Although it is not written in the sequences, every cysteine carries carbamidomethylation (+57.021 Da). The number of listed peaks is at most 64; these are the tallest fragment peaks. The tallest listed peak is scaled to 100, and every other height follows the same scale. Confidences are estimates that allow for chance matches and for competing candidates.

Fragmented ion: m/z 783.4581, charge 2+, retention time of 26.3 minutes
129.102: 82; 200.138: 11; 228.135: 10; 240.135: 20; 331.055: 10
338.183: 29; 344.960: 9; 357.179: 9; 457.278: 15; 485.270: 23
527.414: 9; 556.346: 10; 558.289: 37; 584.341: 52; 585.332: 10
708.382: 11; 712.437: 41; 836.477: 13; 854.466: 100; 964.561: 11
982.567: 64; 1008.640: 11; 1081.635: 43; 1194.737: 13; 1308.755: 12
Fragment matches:
129.102: y_1-H2O
200.138: int. AK
228.135: int. NI
240.135: b_2-H2O
357.179: int. ENI
457.278: a_4
485.270: b_4
556.346: a_5
558.289: y_5
584.341: b_5
712.437: b_6
836.477: y_8-H2O
854.466: y_8
964.561: y_9-H2O
982.567: y_9
1081.635: y_10
1194.737: y_11
1308.755: y_12
Interpretation: KENIVKPAKGPQEK [probable]
Explained intensity: 86%
From protein: E3 ubiquitin-protein ligase RBBP6 (RBBP6, Q7Z6E9)
Residues: 1031-1044
Measured neutral mass: 1564.902 Da
Stretches of unproven order: K1-E2, P7-K9, G10-K14

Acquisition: The sample was taken from Homo sapiens. Conditions of this sample: material: cultured cells incubated with human plasma; treatment: human plasma and biotin (TurboID proximity labeling); extract: streptavidin pull-down of biotinylated proteins. Protein cleavage by trypsin. Spectra were recorded on Q Exactive using HCD fragmentation.